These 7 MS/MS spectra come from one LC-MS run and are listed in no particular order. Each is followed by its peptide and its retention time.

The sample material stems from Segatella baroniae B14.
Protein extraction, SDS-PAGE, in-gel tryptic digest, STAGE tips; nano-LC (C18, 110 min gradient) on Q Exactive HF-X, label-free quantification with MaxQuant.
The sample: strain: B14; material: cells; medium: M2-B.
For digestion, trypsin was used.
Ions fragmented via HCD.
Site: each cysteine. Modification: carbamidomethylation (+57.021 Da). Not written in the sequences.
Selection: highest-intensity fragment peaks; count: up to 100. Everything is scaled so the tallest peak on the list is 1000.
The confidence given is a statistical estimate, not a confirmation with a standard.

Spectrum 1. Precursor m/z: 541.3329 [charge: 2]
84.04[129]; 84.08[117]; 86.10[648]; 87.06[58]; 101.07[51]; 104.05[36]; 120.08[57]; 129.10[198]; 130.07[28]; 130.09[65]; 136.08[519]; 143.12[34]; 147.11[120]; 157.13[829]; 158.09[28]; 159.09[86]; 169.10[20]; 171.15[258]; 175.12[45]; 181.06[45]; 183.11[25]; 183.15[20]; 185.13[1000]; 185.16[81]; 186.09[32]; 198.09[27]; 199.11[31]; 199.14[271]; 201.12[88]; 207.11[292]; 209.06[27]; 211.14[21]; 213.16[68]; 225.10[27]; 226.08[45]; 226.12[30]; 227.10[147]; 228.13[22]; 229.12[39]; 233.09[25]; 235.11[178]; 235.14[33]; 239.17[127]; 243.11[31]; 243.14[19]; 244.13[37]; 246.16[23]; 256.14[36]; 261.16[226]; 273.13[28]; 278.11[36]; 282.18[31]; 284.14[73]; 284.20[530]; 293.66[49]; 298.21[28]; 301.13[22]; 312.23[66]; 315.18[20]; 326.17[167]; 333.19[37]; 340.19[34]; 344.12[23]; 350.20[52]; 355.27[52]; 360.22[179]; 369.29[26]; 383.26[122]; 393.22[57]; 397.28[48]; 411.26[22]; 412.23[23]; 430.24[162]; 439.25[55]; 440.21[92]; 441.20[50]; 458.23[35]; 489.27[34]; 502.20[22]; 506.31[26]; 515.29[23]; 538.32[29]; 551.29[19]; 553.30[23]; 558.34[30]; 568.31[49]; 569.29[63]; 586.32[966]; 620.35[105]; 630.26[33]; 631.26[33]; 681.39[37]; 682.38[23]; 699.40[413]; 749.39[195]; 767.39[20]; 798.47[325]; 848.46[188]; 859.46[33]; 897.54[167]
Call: ALVVLPEVNK [99%]
Matched peaks: imm. E-H2O 84.04, imm. K-NH3 84.08, imm. L/I 86.10, imm. N 87.06, y1-H2O 129.10, y1-NH3 130.09, y1 147.11, a2 157.13, internal VV-CO 171.15, internal LP-CO 183.15, b2 185.13, internal LV-CO 185.16, internal VV 199.14, internal EV-CO 201.12, internal LP 211.14, internal LV 213.16, internal PE 227.10, internal EV 229.12, y2-H2O 243.14, y2-NH3 244.13, y2 261.16, b3 284.20, y5^2+ 293.66, internal LVV 312.23, internal PEV 326.17, internal LPE 340.19, y6^2+ 350.20, a4 355.27, y3 360.22, b4 383.26, internal VLPE 439.25, internal PEVN 440.21, y4 489.27, y5-H2O 568.31, y5-NH3 569.29, y5 586.32, y6-H2O 681.39, y6-NH3 682.38, y6 699.40, y7 798.47, y8 897.54
Looks chimeric with: AYVENIFAR [z=2] - y1 175.12, b2 235.11, y2 246.16, y3 393.22, y4 506.31, y5 620.35, y6 749.39, y7 848.46
Elution time: 61.2 minutes

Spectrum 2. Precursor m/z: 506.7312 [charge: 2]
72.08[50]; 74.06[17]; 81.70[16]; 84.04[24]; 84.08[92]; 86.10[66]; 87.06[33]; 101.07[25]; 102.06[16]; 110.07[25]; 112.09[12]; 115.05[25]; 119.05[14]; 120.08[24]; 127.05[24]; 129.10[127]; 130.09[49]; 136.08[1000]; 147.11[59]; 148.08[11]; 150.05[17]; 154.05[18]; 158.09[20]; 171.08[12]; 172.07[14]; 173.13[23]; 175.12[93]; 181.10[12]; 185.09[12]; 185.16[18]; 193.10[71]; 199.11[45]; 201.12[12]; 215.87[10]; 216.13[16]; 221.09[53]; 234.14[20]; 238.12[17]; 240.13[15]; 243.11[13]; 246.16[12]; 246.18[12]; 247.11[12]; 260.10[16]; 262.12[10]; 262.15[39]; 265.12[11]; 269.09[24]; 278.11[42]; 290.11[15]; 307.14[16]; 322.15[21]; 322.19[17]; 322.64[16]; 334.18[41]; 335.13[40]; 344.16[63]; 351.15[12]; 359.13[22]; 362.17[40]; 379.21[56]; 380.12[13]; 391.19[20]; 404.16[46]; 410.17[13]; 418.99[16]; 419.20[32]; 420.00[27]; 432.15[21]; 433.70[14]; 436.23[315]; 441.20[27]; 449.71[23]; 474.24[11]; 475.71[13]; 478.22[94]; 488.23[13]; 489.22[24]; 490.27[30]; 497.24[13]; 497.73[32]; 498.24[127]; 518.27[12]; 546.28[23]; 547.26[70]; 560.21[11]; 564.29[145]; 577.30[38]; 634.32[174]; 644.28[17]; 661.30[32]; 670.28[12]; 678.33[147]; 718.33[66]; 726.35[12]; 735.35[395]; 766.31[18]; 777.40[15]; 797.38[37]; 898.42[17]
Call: GGYGNQGGFR [99%]
Matched peaks: imm. Q-NH3 84.04, a2 87.06, imm. Q 101.07, imm. R-NH3 112.09, b2 115.05, imm. F 120.08, imm. Y 136.08, y1-NH3 158.09, internal GN 172.07, y1 175.12, internal GY-CO 193.10, internal GY 221.09, internal NQ 243.11, b3-H2O 260.10, internal GGF 262.12, b3 278.11, a4 307.14, y2 322.19, b4 335.13, y3 379.21, y4-NH3 419.20, b5-NH3 432.15, y4 436.23, y8-NH3^2+ 441.20, y8^2+ 449.71, y9^2+ 478.22, p-H2O^2+ 497.73, y5-NH3 547.26, b6-NH3 560.21, y5 564.29, y6-NH3 661.30, y6 678.33, y7-NH3 718.33, y7 735.35, y8 898.42
Elution time: 33.0 minutes

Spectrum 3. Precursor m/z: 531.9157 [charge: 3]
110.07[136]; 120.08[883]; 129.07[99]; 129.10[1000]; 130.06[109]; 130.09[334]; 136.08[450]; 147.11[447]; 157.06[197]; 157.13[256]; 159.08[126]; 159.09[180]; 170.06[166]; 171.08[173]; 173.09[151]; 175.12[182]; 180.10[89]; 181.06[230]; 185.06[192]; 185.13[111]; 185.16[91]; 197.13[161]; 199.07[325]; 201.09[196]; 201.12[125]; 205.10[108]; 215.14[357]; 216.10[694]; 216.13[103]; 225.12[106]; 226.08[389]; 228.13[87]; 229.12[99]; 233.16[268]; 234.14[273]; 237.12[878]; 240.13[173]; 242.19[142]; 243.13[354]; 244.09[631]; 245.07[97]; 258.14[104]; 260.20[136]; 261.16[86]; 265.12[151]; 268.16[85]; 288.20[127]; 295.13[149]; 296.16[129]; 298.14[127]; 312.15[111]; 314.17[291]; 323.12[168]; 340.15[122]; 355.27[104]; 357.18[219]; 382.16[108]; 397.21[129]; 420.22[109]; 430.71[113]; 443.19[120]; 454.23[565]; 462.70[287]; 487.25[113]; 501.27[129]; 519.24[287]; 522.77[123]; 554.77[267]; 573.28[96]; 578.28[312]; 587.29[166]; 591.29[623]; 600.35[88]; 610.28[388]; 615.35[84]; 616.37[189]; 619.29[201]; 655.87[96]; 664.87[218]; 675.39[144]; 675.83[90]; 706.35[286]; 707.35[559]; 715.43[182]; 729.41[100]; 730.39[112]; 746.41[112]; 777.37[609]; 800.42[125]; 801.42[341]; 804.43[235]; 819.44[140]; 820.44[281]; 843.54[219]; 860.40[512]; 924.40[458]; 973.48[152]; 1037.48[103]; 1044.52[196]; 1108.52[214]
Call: NEIEAIM[Oxidation]WHGYSK [99%]
Matched peaks: imm. H 110.07, y1-H2O 129.10, y1-NH3 130.09, imm. Y 136.08, y1 147.11, imm. W 159.09, a2 216.10, y2-H2O 216.13, b2-H2O 226.08, y2 234.14, b2 244.09, internal IEA-H2O 296.16, internal IEA 314.17, b3-NH3 340.15, b3 357.18, y3 397.21, y7-CH4SO^2+ 430.71, y4 454.23, y7^2+ 462.70, y9-CH4SO^2+ 522.77, y9^2+ 554.77, y5-H2O 573.28, y10-CH4SO^2+ 587.29, y5 591.29, y10-H2O^2+ 610.28, y10^2+ 619.29, y11^2+ 675.83, y6 777.37, y7-CH4SO 860.40, y7 924.40, y8-CH4SO 973.48, y8 1037.48, y9-CH4SO 1044.52, y9 1108.52
Elution time: 56.4 minutes

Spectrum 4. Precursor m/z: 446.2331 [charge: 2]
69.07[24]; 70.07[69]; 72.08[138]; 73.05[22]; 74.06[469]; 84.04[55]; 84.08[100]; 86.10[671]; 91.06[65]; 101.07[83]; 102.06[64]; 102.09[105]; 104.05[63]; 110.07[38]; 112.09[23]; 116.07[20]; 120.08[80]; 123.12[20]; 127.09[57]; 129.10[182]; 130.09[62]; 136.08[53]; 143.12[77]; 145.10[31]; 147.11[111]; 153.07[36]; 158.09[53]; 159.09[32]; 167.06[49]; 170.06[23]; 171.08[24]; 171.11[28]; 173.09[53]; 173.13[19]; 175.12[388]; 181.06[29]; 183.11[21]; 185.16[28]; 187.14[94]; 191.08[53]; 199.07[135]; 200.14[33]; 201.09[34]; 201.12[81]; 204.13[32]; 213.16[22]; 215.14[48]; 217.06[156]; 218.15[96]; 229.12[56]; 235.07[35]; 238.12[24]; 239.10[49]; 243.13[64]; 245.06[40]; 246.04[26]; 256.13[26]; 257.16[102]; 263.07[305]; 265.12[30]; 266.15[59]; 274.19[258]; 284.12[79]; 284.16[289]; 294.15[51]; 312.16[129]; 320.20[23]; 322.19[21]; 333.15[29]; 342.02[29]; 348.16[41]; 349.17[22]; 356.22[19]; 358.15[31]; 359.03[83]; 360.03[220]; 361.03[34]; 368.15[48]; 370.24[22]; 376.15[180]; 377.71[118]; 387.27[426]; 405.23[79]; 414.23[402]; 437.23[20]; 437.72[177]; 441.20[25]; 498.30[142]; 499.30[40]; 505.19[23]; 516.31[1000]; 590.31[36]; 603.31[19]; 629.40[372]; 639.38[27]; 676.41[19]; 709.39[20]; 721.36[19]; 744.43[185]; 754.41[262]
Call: M[Oxidation]DIEIVR [99%]
Matched peaks: imm. V 72.08, imm. E-H2O 84.04, imm. L/I 86.10, imm. E 102.06, imm. M 104.05, imm. R-NH3 112.09, y1-NH3 158.09, y1 175.12, internal IV-CO 185.16, b2-CH4SO 199.07, internal DI-CO 201.12, internal IV 213.16, internal IE-CO 215.14, internal DI 229.12, a2 235.07, internal IE 243.13, b2-H2O 245.06, y2-NH3 257.16, b2 263.07, y2 274.19, b3-CH4SO 312.16, a3 348.16, internal IEI 356.22, y3-NH3 370.24, b3 376.15, y3 387.27, p-CH4SO^2+ 414.23, p-H2O^2+ 437.23, p-NH3^2+ 437.72, b4-CH4SO 441.20, y4-H2O 498.30, b4 505.19, y4 516.31, y5 629.40, y6 744.43
Elution time: 45.7 minutes

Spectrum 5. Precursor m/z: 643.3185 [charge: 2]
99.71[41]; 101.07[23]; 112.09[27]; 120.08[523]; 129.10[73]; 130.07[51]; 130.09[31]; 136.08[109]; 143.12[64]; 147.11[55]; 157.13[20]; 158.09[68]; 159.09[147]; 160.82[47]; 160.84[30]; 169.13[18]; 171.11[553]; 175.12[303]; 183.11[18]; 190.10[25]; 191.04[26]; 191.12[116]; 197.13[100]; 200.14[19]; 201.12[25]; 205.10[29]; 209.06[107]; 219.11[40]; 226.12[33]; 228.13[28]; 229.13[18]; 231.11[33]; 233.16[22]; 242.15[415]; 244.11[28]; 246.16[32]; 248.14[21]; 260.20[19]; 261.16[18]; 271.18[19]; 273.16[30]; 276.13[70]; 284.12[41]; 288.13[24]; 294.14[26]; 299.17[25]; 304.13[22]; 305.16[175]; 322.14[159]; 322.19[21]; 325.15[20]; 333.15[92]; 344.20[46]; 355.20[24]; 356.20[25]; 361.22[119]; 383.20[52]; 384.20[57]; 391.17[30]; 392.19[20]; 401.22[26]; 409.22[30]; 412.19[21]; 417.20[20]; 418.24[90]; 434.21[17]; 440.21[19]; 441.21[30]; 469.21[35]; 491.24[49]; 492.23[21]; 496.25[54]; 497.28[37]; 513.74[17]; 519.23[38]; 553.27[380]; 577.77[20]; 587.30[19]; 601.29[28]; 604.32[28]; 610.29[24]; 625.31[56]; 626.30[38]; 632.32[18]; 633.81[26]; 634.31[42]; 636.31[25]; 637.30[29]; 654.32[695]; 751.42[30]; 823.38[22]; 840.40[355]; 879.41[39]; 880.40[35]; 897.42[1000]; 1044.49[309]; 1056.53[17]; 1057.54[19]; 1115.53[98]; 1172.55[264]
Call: IGAFGWTGSYAR [99%]
Matched peaks: imm. R-NH3 112.09, imm. F 120.08, imm. Y 136.08, a2 143.12, y1-NH3 158.09, imm. W 159.09, b2 171.11, y1 175.12, internal AF-CO 191.12, internal FG 205.10, internal AF 219.11, y2-NH3 229.13, b3 242.15, internal GW 244.11, y2 246.16, internal GAF 276.13, internal WT 288.13, internal SYA-H2O 304.13, internal SYA 322.14, internal GAFG 333.15, internal FGW 391.17, y3-NH3 392.19, y3 409.22, y7-NH3^2+ 412.19, y8-H2O^2+ 440.21, y4 496.25, y9-H2O^2+ 513.74, y5 553.27, y11-H2O^2+ 577.77, a6 604.32, b6 632.32, p-H2O^2+ 634.31, y6-H2O 636.31, y6-NH3 637.30, y6 654.32, y7-NH3 823.38, y7 840.40, y8-H2O 879.41, y8 897.42, y9 1044.49, y10 1115.53, y11 1172.55
Elution time: 64.4 minutes

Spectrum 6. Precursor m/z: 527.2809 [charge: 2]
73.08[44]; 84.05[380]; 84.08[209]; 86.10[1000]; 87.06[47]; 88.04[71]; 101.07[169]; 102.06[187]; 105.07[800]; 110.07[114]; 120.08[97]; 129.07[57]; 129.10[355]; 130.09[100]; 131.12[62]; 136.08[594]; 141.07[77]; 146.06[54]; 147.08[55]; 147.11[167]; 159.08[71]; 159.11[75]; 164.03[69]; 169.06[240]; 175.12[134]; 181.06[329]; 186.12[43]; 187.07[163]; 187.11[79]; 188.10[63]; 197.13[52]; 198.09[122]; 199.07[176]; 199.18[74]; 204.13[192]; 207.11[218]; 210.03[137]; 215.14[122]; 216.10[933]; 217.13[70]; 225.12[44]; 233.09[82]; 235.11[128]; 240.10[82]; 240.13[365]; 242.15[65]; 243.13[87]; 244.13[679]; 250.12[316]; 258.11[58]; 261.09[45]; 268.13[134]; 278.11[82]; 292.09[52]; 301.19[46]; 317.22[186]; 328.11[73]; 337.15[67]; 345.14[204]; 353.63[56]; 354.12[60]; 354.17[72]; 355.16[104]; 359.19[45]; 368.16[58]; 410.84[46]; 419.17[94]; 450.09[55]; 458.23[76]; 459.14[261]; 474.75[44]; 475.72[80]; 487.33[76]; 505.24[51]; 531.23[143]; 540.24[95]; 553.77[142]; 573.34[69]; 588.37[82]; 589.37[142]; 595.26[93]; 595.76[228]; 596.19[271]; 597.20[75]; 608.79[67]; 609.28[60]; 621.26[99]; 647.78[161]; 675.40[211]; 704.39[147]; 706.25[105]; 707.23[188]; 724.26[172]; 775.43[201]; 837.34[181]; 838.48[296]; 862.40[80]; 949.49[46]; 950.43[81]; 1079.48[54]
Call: SQYSTGLLGK [99%]
Matched peaks: imm. Q-NH3 84.05, imm. K-NH3 84.08, imm. L/I 86.10, imm. Q 101.07, y1-H2O 129.10, y1-NH3 130.09, imm. Y 136.08, y1 147.11, y2-H2O 186.12, y2-NH3 187.11, a2 188.10, b2-H2O 198.09, b2-NH3 199.07, y2 204.13, b2 216.10, y3 317.22, internal STGL 359.19, y5 487.33, y6 588.37, y7 675.40, y9-NH3 949.49
Elution time: 47.3 minutes

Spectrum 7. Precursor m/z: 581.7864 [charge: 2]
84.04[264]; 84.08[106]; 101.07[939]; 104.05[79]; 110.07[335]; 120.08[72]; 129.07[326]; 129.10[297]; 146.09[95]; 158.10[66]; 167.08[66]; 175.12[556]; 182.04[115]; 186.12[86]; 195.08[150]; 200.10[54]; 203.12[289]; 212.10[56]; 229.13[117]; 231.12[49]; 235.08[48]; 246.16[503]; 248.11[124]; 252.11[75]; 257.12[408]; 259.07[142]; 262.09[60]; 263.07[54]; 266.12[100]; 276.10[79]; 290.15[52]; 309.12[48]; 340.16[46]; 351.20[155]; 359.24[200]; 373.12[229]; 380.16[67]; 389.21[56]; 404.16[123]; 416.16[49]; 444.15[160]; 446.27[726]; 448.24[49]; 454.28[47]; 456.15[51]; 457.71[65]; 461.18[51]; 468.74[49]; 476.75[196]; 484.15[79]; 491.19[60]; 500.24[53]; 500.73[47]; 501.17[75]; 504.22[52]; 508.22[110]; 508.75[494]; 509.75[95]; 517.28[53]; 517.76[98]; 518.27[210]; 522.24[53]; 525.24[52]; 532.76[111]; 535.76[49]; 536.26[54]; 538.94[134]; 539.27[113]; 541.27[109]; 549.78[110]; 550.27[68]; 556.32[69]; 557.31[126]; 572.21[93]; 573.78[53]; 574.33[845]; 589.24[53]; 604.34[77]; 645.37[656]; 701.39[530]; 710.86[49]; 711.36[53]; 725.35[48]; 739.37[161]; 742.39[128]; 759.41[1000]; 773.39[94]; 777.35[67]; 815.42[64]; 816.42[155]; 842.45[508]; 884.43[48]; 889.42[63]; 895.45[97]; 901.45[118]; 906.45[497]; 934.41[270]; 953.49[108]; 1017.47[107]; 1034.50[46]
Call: GAQM[Oxidation]NAQSIAR [99%]
Matched peaks: imm. Q-NH3 84.04, a2 101.07, imm. M 104.05, b2 129.07, y1 175.12, internal AQ 200.10, a3 229.13, y2 246.16, b3 257.12, internal M[Oxidation]N 262.09, internal QM[Oxidation] 276.10, b4-CH4SO 340.16, y3 359.24, b4 404.16, y4 446.27, internal AQM[Oxidation]N 461.18, y9-H2O^2+ 508.75, y9^2+ 517.76, b6-CH4SO 525.24, p-CH4SO^2+ 549.78, y5-H2O 556.32, y5-NH3 557.31, b6-NH3 572.21, y5 574.33, b6 589.24, y6 645.37, y7-NH3 742.39, y7 759.41, y8-CH4SO 842.45, y8-NH3 889.42, y8 906.45, y9-NH3 1017.47, y9 1034.50
Looks chimeric with: GAHGGGAFSGKDPSKVDR [z=3] - b3 266.12, y2 290.15, y3 389.21, b7 508.22, y5 604.34, y6 701.39, y7 816.42
Elution time: 27.7 minutes